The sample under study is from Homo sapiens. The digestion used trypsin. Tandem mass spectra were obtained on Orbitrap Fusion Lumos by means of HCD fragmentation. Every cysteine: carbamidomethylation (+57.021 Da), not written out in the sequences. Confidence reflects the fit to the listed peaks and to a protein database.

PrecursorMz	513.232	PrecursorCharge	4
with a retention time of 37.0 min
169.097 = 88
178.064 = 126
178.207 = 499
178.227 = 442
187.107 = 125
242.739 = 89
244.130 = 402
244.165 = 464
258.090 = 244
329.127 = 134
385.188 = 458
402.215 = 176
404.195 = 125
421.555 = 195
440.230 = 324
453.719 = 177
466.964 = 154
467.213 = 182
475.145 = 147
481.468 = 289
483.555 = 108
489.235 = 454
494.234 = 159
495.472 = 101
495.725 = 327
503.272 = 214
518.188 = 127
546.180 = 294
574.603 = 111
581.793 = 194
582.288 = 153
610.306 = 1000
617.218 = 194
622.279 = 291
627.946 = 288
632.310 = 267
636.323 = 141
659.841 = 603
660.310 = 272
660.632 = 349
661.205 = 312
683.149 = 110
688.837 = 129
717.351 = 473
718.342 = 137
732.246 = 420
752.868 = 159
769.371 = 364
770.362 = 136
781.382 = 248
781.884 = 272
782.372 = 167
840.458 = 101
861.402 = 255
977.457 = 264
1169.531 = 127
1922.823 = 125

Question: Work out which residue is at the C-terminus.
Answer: The residue is lysine (K).

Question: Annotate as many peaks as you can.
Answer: 244.165 y2 +PK, 404.195 y3 +C, 503.272 y4 +V, 632.310 y5 +E, 769.371 y6 +H, 385.188 y6++, 453.719 y7++ +H, 977.457 y8 +A, 489.235 y8++, 610.306 y9++ +K[+114.0429], 659.841 y10++ +V, 440.230 y10+++, 717.351 y11++ +D, 752.868 y12++ +A, 781.382 y13++ +G, 861.402 y14++ +C, 574.603 y14+++, 627.946 y15+++ +C, 495.472 y16++++ +P, 169.097 b2 +AP, 329.127 b3 +C, 546.180 b5 +CG, 617.218 b6 +A, 732.246 b7 +D, 518.188 a5, 258.090 internal PC, 475.145 internal PCCG, 661.205 internal PCCGAD, 781.884 y13++ 13C

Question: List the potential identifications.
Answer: APCCGADVK[+114.0429]AHHEVCPK, probability 0.98